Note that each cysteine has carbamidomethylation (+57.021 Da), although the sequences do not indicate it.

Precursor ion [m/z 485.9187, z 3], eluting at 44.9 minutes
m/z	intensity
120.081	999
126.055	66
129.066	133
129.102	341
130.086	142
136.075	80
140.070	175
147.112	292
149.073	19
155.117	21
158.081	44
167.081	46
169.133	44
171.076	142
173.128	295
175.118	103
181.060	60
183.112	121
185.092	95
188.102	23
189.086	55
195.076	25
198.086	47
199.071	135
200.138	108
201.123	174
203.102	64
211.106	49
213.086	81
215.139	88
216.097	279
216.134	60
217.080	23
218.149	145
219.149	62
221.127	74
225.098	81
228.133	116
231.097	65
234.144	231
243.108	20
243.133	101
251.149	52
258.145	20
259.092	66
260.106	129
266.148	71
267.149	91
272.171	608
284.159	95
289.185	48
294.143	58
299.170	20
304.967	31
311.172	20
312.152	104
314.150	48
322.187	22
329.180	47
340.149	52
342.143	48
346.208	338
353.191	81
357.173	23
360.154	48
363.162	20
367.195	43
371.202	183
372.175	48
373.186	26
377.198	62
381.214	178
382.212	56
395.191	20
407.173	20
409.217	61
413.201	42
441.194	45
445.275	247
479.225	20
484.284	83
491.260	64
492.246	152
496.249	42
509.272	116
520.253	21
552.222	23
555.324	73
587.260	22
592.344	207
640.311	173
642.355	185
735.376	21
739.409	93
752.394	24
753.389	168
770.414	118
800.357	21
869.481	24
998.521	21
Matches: {"TNLEEVQSALHSK": "very high"}
Elemental formula: C61H102N18O23; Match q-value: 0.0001; Protein's organism: Mus musculus
Fragment ions: y1-H2O (129.10) | y1-NH3 (130.09) | y1 (147.11) | a2 (188.10) | b2-H2O (198.09) | b2-NH3 (199.07) | b2 (216.10) | y2-H2O (216.13) | y2 (234.14) | b3-H2O (311.17) | b3-NH3 (312.15) | internal ALH (322.19) | b3 (329.18) | y3-H2O (353.19) | internal NLE (357.17) | y3 (371.20) | internal LEE (372.18) | y7-NH3++ (377.20) | internal SALH (409.22) | b4-NH3 (441.19) | y4 (484.28) | y5 (555.32) | b5 (587.26) | y6 (642.36) | y7-H2O (752.39) | y7-NH3 (753.39) | y7 (770.41) | y8 (869.48) | y9 (998.52)

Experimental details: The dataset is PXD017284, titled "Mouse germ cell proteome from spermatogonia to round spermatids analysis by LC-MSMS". The sample under study is from Mus musculus. Lysis in urea/thiourea/SDS buffer, DTT reduction, IAM alkylation, trypsin digestion; high-pH reversed-phase fractionation into five fractions; Ultimate 3000 nanoLC with Q Exactive HF data-dependent MS/MS. Cleavage enzyme: trypsin. Instrument used: Q Exactive HF. Fragmentation used: HCD.